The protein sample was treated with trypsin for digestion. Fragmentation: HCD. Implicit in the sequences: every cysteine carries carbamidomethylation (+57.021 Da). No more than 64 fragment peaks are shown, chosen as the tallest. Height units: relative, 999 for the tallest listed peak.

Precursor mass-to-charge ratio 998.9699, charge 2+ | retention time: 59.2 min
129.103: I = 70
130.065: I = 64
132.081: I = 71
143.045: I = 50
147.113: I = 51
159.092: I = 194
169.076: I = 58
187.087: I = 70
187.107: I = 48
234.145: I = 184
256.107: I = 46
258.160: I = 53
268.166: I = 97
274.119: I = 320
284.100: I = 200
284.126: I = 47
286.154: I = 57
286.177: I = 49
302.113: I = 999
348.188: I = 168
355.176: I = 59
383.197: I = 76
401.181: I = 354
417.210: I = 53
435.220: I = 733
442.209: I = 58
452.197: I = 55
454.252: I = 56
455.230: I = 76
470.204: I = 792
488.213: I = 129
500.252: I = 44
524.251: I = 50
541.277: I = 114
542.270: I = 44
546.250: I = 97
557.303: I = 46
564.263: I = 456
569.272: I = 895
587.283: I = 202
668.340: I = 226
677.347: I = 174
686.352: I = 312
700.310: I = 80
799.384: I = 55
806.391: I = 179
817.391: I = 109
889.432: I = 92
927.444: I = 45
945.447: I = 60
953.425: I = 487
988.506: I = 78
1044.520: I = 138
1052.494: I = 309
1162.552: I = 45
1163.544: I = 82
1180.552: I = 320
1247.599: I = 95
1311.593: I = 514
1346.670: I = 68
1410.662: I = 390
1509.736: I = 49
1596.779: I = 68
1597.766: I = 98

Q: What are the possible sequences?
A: DWVSVVMQVM(+15.99)ELESNSK
Match confidence: high, 99%
Alternative assignments: -

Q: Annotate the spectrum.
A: b2 at 302.113, b5-H2O at 569.272, b4-H2O at 470.204, y4 at 435.220, y11 at 1311.593, y8 at 953.425, y5 at 564.263, y12 at 1410.662, b3 at 401.181, y10 at 1180.552, a2 at 274.119, b6 at 686.352, y9 at 1052.494, b6-H2O at 668.340, b5 at 587.283, b2-H2O at 284.100, imm. W at 159.092, y2 at 234.145, y7 at 806.391, y6 at 677.347, y3 at 348.188, b9 at 1044.520, b4 at 488.213, b7 at 817.391, internal-VSV-H2O at 268.166, y5-H2O at 546.250, y11-CH4SO at 1247.599, y8-CH4SO at 889.432, y1-H2O at 129.103, y12-CH4SO at 1346.670, b8 at 945.447, internal-WV at 286.154, b7-H2O at 799.384, y4-H2O at 417.210, internal-WV-CO at 258.160, y1 at 147.113, internal-VSV at 286.177, y13 at 1509.736, internal-VS at 187.107, b8-H2O at 927.444, y10-H2O at 1162.552

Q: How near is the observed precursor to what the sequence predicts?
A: Error -1.5 ppm vs. calculated m/z 998.9714.

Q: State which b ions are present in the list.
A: b2, b3, b4, b5, b6, b7, b8 and b9.

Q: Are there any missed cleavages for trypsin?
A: No, none.